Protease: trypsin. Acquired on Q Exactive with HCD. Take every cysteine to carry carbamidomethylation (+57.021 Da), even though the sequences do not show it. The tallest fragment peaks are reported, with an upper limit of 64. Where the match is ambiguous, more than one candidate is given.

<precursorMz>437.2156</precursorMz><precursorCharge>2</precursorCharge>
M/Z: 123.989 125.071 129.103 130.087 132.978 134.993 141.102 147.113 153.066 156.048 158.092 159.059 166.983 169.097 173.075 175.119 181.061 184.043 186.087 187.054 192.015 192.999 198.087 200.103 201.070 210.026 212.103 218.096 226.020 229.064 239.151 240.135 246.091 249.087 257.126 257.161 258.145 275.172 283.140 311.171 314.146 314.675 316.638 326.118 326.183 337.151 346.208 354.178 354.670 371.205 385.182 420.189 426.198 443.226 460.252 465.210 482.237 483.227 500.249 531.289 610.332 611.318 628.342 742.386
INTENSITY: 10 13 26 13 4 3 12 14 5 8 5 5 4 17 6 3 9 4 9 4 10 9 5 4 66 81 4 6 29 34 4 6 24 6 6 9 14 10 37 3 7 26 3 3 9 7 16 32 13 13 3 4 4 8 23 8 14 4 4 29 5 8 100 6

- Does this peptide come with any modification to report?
  No modifications to list.

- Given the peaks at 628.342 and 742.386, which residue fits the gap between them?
  Between the peaks lies a gap of 114.044, matching asparagine (N), for which the residue mass is 114.043.

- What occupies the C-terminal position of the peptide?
  K, that is, lysine.

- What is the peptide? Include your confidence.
  MNPANAQK (0.99)

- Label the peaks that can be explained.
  {"147.113": "y1", "275.172": "y2", "346.208": "y3", "460.252": "y4", "531.289": "y5", "628.342": "y6", "314.675": "y6 2+", "742.386": "y7", "246.091": "b2", "129.103": "y1-H2O", "130.087": "y1-NH3", "257.161": "y2-H2O", "258.145": "y2-NH3", "443.226": "y4-NH3", "611.318": "y6-NH3", "229.064": "b2-NH3", "326.118": "b3-NH3", "218.096": "a2", "257.126": "ANA internal", "283.140": "NPA internal", "314.146": "NAQ internal", "354.178": "PANA internal", "385.182": "ANAQ internal", "482.237": "PANAQ internal"}

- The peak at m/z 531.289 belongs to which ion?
  The m/z 531.289 peak is y5, meaning the last 5 residues (ANAQK), charge 1+.

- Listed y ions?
  y1, y2, y3, y4, y5, y6 and y7.